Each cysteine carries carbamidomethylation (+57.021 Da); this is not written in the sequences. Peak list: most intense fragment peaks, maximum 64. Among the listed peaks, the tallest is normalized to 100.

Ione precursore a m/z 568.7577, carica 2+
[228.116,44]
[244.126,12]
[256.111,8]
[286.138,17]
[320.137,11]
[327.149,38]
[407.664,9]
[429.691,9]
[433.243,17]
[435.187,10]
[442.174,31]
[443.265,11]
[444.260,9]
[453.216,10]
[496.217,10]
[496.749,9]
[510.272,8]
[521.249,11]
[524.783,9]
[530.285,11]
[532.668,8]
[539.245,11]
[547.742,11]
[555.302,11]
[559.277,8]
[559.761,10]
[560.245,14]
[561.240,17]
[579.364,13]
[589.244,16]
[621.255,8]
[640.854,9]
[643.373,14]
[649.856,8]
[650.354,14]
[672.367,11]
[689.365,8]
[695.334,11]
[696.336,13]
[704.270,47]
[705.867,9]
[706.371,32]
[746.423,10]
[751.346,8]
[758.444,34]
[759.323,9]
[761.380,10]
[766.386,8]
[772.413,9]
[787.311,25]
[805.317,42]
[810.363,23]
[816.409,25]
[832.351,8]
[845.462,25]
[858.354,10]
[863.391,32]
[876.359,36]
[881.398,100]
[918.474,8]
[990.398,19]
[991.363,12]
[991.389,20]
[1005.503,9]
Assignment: unidentified

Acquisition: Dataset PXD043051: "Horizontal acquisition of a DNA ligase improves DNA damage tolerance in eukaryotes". The sample was obtained from Adineta vaga. Conditions of this sample: material: whole animal soluble protein extract. Enzyme used for proteolysis: trypsin. Analysis was carried out on timsTOF Pro.